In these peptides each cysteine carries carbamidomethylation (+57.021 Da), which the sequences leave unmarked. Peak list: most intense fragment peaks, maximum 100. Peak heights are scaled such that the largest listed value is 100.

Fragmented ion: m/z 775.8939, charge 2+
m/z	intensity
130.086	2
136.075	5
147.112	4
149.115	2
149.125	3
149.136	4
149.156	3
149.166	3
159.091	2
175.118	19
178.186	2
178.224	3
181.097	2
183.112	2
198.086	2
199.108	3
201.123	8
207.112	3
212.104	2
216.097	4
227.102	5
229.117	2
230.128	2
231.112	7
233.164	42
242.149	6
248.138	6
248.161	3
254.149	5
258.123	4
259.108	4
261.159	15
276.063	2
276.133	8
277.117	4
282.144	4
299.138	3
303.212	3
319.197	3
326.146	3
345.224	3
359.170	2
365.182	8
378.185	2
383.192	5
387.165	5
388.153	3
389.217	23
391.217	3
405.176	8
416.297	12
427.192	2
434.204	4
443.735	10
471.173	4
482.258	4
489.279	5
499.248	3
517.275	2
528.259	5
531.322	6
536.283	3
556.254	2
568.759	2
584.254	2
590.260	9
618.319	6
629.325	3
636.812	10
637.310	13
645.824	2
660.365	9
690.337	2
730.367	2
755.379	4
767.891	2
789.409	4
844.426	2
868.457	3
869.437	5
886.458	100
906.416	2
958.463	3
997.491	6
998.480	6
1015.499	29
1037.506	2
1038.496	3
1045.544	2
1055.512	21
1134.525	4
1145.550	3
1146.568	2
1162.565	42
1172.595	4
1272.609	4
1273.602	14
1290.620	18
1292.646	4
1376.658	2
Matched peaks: y1 175.12 | int(EP-28) 199.11 | int(DI-28) 201.12 | int(EP) 227.10 | int(DI) 229.12 | a2 233.16 | int(IQ) 242.15 | int(QF-28) 248.14 | int(FE-18) 259.11 | b2 261.16 | int(QF) 276.13 | int(FE) 277.12 | y2 303.21 | int(QFE-18) 387.17 | b3 389.22 | int(QFE) 405.18 | y3 416.30 | y7^2 443.74 | int(PEED) 471.17 | y8-18^2 499.25 | y4 531.32 | b4 536.28 | int(PEEDI) 584.25 | y10-18^2 636.81 | y10-17^2 637.31 | y10^2 645.82 | y5 660.37 | y6 789.41 | y7-18 868.46 | y7-17 869.44 | y7 886.46 | y8-18 997.49 | y8-17 998.48 | y8 1015.50 | y9-17 1145.55 | y9 1162.57 | y10-18 1272.61 | y10-17 1273.60 | y10 1290.62 | b11 1376.66
Peptide call: FIQFEPEEDIKR - secure, 99%
Formula: C71H107N17O22; Bond coverage: 10 of 11; Protein: Ufm1-specific protease 2 (UFSP2, Q9NUQ7); Measured neutral mass: 1549.773 Da

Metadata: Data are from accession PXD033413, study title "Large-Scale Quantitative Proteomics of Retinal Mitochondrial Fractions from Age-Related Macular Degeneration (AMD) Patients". The sample under study is from Homo sapiens. Sample details: material: retinal pigment epithelium, organelle-enriched fraction; clinical group: no AMD (Minnesota Grading System stage 1). The digest was prepared with trypsin. Analysis was carried out on Orbitrap Fusion Lumos.